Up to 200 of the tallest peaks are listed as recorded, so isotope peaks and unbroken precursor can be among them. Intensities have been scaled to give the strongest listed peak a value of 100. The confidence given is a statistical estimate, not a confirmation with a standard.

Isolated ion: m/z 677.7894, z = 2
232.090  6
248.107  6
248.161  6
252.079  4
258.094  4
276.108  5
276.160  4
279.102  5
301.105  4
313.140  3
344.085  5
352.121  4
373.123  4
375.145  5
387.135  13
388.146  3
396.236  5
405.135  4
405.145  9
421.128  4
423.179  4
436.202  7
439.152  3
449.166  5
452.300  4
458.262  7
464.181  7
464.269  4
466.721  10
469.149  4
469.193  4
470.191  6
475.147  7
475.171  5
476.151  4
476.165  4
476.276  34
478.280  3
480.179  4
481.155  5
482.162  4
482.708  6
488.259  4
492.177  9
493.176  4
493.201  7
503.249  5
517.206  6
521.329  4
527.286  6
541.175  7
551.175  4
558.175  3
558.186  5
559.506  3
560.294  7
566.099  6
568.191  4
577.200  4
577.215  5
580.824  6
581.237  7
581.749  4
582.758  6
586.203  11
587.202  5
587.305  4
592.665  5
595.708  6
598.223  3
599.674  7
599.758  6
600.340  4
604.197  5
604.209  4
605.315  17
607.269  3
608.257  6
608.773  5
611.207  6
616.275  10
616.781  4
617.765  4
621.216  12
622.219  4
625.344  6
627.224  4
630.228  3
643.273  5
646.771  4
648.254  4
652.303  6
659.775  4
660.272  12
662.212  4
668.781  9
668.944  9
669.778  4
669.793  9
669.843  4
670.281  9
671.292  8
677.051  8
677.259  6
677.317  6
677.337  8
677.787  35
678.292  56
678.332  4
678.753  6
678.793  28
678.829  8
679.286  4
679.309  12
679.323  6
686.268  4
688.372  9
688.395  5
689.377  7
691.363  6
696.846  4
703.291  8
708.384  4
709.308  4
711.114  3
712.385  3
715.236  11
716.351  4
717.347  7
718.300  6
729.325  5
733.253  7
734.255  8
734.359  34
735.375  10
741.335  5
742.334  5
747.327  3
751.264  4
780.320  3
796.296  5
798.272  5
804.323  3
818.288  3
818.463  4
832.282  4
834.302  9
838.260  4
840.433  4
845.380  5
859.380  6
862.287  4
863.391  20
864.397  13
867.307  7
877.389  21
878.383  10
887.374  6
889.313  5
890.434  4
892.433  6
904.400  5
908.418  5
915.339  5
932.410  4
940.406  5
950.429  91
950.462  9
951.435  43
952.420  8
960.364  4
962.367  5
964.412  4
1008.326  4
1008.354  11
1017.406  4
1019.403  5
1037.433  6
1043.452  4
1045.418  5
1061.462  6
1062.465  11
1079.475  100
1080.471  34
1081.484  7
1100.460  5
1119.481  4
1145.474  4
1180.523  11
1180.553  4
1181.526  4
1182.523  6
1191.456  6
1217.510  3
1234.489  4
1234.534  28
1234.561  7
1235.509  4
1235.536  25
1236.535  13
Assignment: C[+71.0371]TESEEEEVTK
Est. probability: 0.99
Molecular formula: C53H87N13O26S; Explained intensity: 38%; Source protein: Ubiquitin carboxyl-terminal hydrolase 14 (USP14, P54578); Order not shown by the fragments: T10-K11
Assignments: a_2 (248.107) | y_2 (248.161) | b_2-H2O (258.094) | b_3-H2O (387.135) | b_3 (405.145) | y_4-H2O (458.262) | a_4 (464.181) | internal ESEE (475.171) | y_4 (476.276) | b_4 (492.177) | b_4 isotope (493.176) | y_5-H2O (587.305) | y_5 (605.315) | b_5 (621.216) | b_5 isotope (622.219) | precursor-H2O^2 (668.781) | precursor^2 (677.787) | precursor^2 isotope (678.292) | precursor^2 2nd isotope (678.793) | y_6-H2O (716.351) | y_6 (734.359) | y_8 (950.429) | y_8 isotope (951.435) | b_8 (1008.354) | y_9-H2O (1061.462) | y_9 (1079.475) | y_9 isotope (1080.471) | y_10 (1180.523) | y_10 isotope (1181.526)

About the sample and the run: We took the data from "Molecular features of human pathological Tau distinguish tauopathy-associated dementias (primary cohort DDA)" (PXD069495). Organism of origin: Homo sapiens. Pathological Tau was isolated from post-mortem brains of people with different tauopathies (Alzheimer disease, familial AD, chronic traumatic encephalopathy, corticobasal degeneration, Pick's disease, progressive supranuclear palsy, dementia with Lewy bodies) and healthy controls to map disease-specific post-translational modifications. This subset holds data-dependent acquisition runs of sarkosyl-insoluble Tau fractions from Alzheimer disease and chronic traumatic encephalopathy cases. The peptides result from digestion with trypsin. Recorded on timsTOF Pro.